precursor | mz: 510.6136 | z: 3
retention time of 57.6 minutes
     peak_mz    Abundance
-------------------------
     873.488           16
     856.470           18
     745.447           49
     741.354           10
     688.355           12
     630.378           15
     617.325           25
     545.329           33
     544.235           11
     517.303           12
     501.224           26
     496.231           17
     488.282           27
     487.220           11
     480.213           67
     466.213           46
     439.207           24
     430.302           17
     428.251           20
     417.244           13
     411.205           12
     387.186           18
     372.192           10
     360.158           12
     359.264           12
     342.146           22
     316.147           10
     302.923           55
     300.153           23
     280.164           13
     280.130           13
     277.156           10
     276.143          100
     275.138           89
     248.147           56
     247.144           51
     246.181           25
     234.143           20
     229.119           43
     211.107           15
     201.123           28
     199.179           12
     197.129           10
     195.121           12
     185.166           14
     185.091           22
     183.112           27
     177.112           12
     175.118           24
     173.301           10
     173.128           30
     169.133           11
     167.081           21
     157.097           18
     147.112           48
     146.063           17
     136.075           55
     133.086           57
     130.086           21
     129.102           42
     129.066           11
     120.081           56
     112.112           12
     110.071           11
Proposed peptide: EVMPSIQSLDALVK
Match confidence: almost certain
Mods: none; Bonds covered: 8 of 13; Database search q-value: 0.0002
Fragment ions: 745.447 y7, 147.112 y1, 229.119 b2, 129.102 y1-H2O, 545.329 y5, 201.123 a2, 246.181 y2, 300.153 LDA internal, 342.146 b3-H2O, 130.086 y1-NH3, 428.251 y8-H2O++, 856.470 y8-NH3, 387.186 SLDA internal, 430.302 y4, 211.107 b2-H2O, 360.158 b3, 359.264 y3

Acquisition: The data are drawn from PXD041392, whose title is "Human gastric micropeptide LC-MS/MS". organism=Homo sapiens. Sample conditions: extract: 3-10 kDa ultrafiltration fraction. Protease: trypsin. Instrument: Orbitrap Fusion Lumos, HCD.